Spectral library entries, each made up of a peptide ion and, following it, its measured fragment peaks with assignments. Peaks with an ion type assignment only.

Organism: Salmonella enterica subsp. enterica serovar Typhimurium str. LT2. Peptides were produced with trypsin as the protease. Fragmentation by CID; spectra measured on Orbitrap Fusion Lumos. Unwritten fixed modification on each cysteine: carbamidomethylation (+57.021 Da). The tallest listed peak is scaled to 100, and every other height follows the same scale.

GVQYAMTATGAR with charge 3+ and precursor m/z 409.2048
751.344 <3%> = b7
650.297 <6%> = b6
576.311 <4%> = y6
558.299 <2%> = y6-H2O
535.258 <14%> = y10++
526.253 <100%> = y10-H2O++
519.254 <10%> = b5
475.263 <7%> = y5
471.228 <6%> = y9++
462.222 <65%> = y9-H2O++
448.218 <3%> = b4
404.225 <20%> = y4
403.201 <87%> = precursor-H2O+++
380.692 <4%> = y8-H2O++
357.173 <2%> = y10+++
354.179 <2%> = y7++
345.173 <2%> = y7-H2O++
303.178 <21%> = y3
288.659 <9%> = y6++
285.156 <15%> = b3
279.654 <4%> = y6-H2O++
246.156 <2%> = y2
238.135 <4%> = y5++
228.134 <7%> = int VQ
202.616 <4%> = y4++
200.139 <9%> = int VQ-CO
157.097 <6%> = b2
129.102 <19%> = a2
Probability correct: 0.99